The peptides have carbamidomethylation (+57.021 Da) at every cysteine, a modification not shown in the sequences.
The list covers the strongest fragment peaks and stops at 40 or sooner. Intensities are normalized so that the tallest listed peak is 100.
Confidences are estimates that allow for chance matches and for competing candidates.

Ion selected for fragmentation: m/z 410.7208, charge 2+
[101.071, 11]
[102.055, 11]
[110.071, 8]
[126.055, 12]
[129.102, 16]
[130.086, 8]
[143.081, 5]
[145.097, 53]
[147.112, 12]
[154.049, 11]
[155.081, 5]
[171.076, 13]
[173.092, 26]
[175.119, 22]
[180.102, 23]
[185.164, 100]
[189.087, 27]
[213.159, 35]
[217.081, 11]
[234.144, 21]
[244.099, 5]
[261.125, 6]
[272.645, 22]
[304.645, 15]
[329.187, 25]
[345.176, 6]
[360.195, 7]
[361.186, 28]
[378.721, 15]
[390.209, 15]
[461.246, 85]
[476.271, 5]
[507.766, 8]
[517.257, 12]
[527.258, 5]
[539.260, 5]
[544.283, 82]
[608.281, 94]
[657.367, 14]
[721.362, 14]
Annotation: 175.119 [y(1) +R] | 390.209 [y(3) +TN] | 461.246 [y(4) +A] | 608.281 [y(5) +M[Oxidation]] | 304.645 [y(5)++] | 721.362 [y(6) +L] | 361.186 [y(6)++] | 213.159 [b(2) +VL] | 360.195 [b(3) +M[Oxidation]] | 544.283 [y(5)-CH4SO] | 272.645 [y(5)-CH4SO++] | 657.367 [y(6)-CH4SO] | 329.187 [y(6)-CH4SO++] | 185.164 [a(2)] | 378.721 [parent-CH4SO++] | 145.097 [AT-CO internal] | 155.081 [AT-H2O internal] | 173.092 [AT internal] | 261.125 [LM[Oxidation] internal]
Candidate sequences:
#1 VLM[Oxidation]ATNR | 50%
#2 VIM[Oxidation]ATNR | 50%
Observed mass: 819.427 Da

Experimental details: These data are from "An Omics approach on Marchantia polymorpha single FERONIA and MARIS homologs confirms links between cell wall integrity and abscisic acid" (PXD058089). Sample: Marchantia polymorpha. Experimental condition: run type: fraction series; material: thallus with rhizoids; pooled conditions: Tak-1, Tak-2, Mpfer-1, Mpmri-1; extract: strong cation exchange fractionation; fraction: SCX fraction 6. Proteins were subjected to digestion with trypsin. Acquisition: HCD on Q Exactive Plus.